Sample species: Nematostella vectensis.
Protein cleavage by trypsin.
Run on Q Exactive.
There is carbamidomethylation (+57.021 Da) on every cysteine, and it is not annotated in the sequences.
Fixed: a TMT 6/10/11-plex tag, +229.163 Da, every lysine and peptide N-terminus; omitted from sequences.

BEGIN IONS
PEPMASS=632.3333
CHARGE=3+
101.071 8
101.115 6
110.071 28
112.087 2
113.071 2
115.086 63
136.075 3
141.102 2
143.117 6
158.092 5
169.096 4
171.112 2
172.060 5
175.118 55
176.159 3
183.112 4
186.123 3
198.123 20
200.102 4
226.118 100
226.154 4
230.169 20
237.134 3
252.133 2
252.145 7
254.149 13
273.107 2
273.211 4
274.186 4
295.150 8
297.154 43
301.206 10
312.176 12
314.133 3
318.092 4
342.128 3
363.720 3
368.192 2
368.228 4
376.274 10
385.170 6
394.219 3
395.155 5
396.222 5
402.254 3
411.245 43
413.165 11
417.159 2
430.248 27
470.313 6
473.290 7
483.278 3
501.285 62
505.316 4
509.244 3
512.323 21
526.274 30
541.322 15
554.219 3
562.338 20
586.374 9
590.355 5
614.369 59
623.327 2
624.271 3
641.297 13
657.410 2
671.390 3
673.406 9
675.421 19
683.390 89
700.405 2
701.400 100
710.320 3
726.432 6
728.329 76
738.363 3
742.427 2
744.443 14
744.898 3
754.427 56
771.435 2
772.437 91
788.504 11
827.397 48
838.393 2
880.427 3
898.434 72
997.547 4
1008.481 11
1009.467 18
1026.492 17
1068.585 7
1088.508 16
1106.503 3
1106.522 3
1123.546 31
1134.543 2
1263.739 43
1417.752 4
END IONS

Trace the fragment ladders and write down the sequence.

The neutral mass is 1893.978 Da for the 3+ precursor at m/z 632.3333.

The y series is read from the C-terminus and starts from water plus a proton (19.018):
y1 175.118: +156.100 = R
y2 312.176: +137.058 = H
y3 411.245: +99.069 = V
y4 526.274: +115.029 = D
y5 641.297: +115.023 = D
y6 728.329: +87.032 = S
y7 827.397: +99.068 = V
y8 898.434: +71.037 = A
y9 1026.492: +128.058 = Q
y10 1123.546: +97.054 = P
The gap from the last y ion to the whole peptide (MH+) is 771.44, which corresponds to a gap (residues unknown)

b ladder, starting at 1.007 for a proton, read from the N-terminus:
b1 301.206: +300.199 = A with the terminal +229.16
b2 430.248: +129.042 = E
b3 501.285: +71.037 = A
b4 614.369: +113.084 = L/I
b5 701.400: +87.031 = S
b6 772.437: +71.037 = A
b8 997.547: +225.110 = a mass that would fit P + Q
b9 1068.585: +71.038 = A

AEALSAPQAVSDDVHR matches; calculated mass 1893.975 Da. The masses do not tell L from I, so that choice is not read from the ladders.

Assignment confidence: confident
Fragment ions: immonium Q 101.07, immonium H 110.07, immonium R-NH3 112.09, int(AP-CO) 141.10, int(AV-CO) 143.12, y1-NH3 158.09, int(AP) 169.10, int(AV) 171.11, y1 175.12, int(PQ-CO) 198.12, int(QA) 200.10, int(PQ) 226.12, whole tag 230.17, int(VH) 237.13, a1 273.21, y2-NH3 295.15, int(APQ) 297.15, b1 301.21, y2 312.18, int(SDD) 318.09, int(APQA) 368.19, y3-NH3 394.22, int(PQAV) 396.22, a2 402.25, y3 411.25, int(VSDD) 417.16, b2 430.25, a3 473.29, b3-H2O 483.28, b3 501.29, y4-NH3 509.24, y4 526.27, a4 586.37, b4 614.37, y5-NH3 624.27, y5 641.30, a5 673.41, b5-H2O 683.39, b5 701.40, y6-H2O 710.32, y6 728.33, a6 744.44, b6-H2O 754.43, b6 772.44, y7 827.40, y8-H2O 880.43, y8 898.43, b8 997.55, y9-H2O 1008.48, y9-NH3 1009.47, y9 1026.49, b9 1068.59, y10-NH3 1106.52, y10 1123.55